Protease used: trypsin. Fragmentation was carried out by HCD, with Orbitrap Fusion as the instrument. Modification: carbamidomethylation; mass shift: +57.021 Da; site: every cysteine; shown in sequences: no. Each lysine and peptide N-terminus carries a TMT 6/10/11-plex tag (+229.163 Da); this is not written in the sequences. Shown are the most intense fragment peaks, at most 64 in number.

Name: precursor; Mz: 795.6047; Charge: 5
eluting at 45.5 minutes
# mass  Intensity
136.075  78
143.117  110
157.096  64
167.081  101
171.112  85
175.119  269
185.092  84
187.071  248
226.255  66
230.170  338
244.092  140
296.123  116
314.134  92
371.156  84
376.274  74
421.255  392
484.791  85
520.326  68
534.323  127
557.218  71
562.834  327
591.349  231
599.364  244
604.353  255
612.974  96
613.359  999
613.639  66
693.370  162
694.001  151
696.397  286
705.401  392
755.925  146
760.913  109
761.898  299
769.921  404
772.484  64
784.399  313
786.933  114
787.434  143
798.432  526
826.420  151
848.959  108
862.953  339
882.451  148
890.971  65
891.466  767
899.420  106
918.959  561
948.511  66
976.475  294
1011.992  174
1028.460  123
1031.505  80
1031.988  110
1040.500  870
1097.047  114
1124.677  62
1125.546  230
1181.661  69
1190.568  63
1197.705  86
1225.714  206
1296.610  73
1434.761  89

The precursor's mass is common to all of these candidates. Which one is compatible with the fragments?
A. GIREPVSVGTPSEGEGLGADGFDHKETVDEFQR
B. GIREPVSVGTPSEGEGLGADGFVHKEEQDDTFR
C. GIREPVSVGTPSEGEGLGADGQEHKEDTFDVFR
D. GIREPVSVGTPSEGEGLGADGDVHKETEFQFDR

Candidate C.

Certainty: 0.99
Peak assignments:
* 143.117 = int GL-CO
* 157.096 = int VG
* 167.081 = int PS-H2O
* 171.112 = int GL
* 175.119 = y1
* 185.092 = int PS
* 187.071 = int EG
* 230.170 = intact tag
* 244.092 = int GEG
* 296.123 = int PSE-H2O
* 314.134 = int PSE
* 371.156 = int PSEG
* 421.255 = y3
* 484.791 = b7++
* 534.323 = b8++
* 557.218 = int PSEGEG
* 562.834 = b9++
* 604.353 = b10-H2O++
* 612.974 = y13+++
* 613.359 = b10++
* 693.370 = y9++
* 694.001 = y16+++
* 696.397 = b12-H2O++
* 705.401 = b12++
* 760.913 = b13-H2O++
* 761.898 = y10++
* 769.921 = b13++
* 784.399 = y6
* 798.432 = b14++
* 826.420 = y11++
* 862.953 = b15++
* 882.451 = b16-H2O++
* 891.466 = b16++
* 899.420 = y7
* 918.959 = y13++
* 976.475 = y14++
* 1011.992 = y15++
* 1028.460 = y8
* 1031.505 = y16-H2O++
* 1031.988 = y16-NH3++
* 1040.500 = y16++
* 1097.047 = y17++
* 1124.677 = b9
* 1125.546 = y18++
* 1225.714 = b10